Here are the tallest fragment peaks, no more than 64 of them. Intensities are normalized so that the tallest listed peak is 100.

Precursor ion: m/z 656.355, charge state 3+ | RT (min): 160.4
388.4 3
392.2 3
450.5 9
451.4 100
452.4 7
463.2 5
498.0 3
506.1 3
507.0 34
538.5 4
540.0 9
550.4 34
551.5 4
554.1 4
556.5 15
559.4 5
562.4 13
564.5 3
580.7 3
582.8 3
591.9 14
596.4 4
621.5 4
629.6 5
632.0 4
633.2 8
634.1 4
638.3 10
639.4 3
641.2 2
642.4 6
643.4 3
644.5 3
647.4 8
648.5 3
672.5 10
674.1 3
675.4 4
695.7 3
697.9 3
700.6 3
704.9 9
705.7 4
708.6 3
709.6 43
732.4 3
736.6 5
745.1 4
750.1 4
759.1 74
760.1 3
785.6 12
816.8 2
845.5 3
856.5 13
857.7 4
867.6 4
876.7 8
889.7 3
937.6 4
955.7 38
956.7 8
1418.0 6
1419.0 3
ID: TNPDMLLAVFEDAVK[TMTpro] (99%)
Formula: C82[13C]7H144N18[15N]2O27S
Monoisotopic mass: 1966.0406 Da
Intensity explained: 73%
Bond coverage: 10 of 14
Protein match: Zinc finger C3H1 domain-containing protein (ZFC3H1, O60293)
Measured neutral mass: 1966.043 Da
Marked peaks: [(451.4, "y1"), (452.4, "y1 isotope"), (507.0, "y6++"), (550.4, "y2"), (551.5, "y2 isotope"), (556.5, "y7++"), (559.4, "b5"), (591.9, "y8++"), (621.5, "y3"), (672.5, "b6"), (674.1, "b12++"), (704.9, "y10++"), (709.6, "b13++"), (736.6, "y4"), (759.1, "b14++"), (785.6, "b7"), (856.5, "b8"), (857.7, "b8 isotope"), (876.7, "y13++"), (937.6, "b9-H2O"), (955.7, "b9"), (956.7, "b9 isotope"), (1418.0, "b13"), (1419.0, "b13 isotope")]

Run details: Sample source (organism): Homo sapiens. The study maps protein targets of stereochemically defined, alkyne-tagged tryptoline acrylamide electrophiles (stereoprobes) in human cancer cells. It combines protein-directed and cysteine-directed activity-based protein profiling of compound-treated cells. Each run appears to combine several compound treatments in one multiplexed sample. Sample details: strain: Ramos; material: cells. Digestion: trypsin. The spectra were recorded with CID fragmentation. Fragment tolerance: 0.5 m/z.